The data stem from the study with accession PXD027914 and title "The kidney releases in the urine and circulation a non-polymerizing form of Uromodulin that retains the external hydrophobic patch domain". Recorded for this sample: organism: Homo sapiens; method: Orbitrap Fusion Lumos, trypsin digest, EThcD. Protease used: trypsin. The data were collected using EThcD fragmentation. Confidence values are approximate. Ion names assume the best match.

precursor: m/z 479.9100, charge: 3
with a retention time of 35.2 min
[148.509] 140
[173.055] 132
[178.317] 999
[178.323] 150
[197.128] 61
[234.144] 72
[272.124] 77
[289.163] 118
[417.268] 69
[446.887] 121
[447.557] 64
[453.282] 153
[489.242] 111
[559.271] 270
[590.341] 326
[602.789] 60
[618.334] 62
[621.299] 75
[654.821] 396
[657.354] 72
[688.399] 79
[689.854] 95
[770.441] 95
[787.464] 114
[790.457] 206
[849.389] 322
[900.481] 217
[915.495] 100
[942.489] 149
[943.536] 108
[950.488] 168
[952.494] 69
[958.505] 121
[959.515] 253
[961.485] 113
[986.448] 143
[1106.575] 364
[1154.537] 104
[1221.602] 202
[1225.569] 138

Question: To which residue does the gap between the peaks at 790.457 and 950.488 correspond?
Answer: The gap equals 160.031 and corresponds to cysteine (C) with carbamidomethylation, which has a residue mass of 160.031.

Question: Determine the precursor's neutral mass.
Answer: The calculation (m/z − 1.00728) × 3 returns 1436.708 Da.

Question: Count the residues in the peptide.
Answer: 14 residues in total.

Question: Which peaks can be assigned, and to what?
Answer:
* 234.144 = y2 +SK
* 621.299 = y12 2+
* 446.887 = y13 3+ +P
* 489.242 = z5
* 849.389 = z8 +LSC(+57.02)
* 986.448 = z9 +H
* 1154.537 = z11 +AP
* 1225.569 = z12 +A
* 197.128 = b2 +VP
* 602.789 = b12 2+
* 453.282 = c5
* 590.341 = c6 +H
* 790.457 = c8 +LS
* 950.488 = c9 +C(+57.02)
* 1106.575 = c11 +VG
* 1221.602 = c12 +D
* 654.821 = c13 2+ +S
* 173.055 = int. GD
* 272.124 = int. VGD

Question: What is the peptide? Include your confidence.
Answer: VPAAPHLSC(+57.02)VGDSK
P(correct): 99%